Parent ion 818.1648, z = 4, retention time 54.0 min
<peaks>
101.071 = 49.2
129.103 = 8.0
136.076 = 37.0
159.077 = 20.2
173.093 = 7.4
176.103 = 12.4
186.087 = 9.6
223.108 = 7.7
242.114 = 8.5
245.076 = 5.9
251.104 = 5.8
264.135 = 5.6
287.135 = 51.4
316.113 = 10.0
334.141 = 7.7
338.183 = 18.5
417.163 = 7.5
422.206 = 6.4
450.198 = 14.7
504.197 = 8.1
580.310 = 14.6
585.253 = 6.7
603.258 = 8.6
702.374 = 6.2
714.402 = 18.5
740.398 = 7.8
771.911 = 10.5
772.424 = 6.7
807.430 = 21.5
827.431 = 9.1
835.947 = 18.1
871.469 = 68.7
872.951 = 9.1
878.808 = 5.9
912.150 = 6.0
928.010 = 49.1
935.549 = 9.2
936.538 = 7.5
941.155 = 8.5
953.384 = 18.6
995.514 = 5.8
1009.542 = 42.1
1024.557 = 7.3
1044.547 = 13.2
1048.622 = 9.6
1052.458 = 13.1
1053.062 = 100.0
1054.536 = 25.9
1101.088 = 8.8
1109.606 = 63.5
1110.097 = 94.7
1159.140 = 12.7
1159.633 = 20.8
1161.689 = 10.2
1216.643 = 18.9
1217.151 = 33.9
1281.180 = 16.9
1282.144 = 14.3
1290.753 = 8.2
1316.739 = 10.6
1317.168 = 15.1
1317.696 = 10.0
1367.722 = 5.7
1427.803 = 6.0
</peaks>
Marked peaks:
338.183	y2
580.310	y4
807.430	y6
935.549	y7
1048.622	y8
1161.689	y9
1290.753	y10
1427.803	y11
714.402	y11^2+
771.911	y12^2+
835.947	y13^2+
871.469	y14^2+
928.010	y15^2+
1009.542	y16^2+
1053.062	y17^2+
702.374	y17^3+
1109.606	y18^2+
1159.140	y19^2+
1216.643	y20^2+
1281.180	y21^2+
159.077	b2
287.135	b3
450.198	b4
953.384	b9
1052.458	b10
827.431	y13-NH3^2+
1044.547	y17-NH3^2+
1101.088	y18-NH3^2+
422.206	a4
173.093	internal TA
186.087	internal GQ
223.108	internal YS-CO
245.076	internal ED
251.104	internal YS
316.113	internal AED
417.163	internal TAED
101.071	immonium Q
136.076	immonium Y
1159.633	y19^2+ isotope
1217.151	y20^2+ isotope
Leading candidate: TGQYSTAEDVLSYLAQDHEIIKNILEYR (99%)
Modifications: none
Elemental formula: C145H225N37O49
Monoisotopic mass: 3268.6252 Da
Explained intensity: 74%
Protein: DNA polymerase I (polA, F0RC33)
Species: Cellulophaga lytica

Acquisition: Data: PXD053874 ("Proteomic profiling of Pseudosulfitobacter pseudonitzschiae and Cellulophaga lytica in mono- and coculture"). The study covers Cellulophaga lytica and Pseudosulfitobacter pseudonitzschiae. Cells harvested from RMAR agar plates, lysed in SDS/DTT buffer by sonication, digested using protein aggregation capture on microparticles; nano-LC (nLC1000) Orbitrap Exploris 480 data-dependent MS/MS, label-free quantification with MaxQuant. Recorded for this sample: material: cells from agar colonies; medium: RMAR agar (1.2% agar). Protease for the digest: trypsin. Fragmentation was carried out by HCD, with Orbitrap Exploris 480 as the instrument.